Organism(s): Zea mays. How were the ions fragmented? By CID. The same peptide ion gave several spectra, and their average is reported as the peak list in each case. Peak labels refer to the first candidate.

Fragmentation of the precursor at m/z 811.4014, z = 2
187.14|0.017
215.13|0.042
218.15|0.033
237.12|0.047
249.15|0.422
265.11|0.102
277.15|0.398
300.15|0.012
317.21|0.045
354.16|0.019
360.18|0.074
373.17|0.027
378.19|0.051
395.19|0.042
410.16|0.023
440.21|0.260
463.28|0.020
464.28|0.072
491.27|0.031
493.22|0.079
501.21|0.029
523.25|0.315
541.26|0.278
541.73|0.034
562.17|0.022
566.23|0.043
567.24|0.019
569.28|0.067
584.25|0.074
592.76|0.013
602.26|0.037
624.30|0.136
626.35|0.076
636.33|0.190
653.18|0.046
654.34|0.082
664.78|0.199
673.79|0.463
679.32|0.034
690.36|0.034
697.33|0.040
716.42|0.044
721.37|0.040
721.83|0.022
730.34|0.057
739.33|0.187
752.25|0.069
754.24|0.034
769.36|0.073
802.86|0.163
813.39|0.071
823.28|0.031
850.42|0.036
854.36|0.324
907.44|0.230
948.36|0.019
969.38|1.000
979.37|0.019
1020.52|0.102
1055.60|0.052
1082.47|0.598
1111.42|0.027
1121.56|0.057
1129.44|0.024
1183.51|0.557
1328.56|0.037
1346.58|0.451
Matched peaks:
m/z 721.37: y6
m/z 850.42: y7
m/z 907.44: y8
m/z 1020.52: y9
m/z 1121.56: y10
m/z 501.21: b4
m/z 602.26: b5
m/z 277.15: y2-NH3
m/z 354.16: b3-H2O
m/z 584.25: b5-H2O
m/z 697.33: b6-H2O
m/z 215.13: a2
m/z 802.86: precursor-NH3++
Proposed sequence: EIEETLGENAELFK 0.90
Modifications: none
Explained intensity: 15%
Cleavages seen: 5 of 13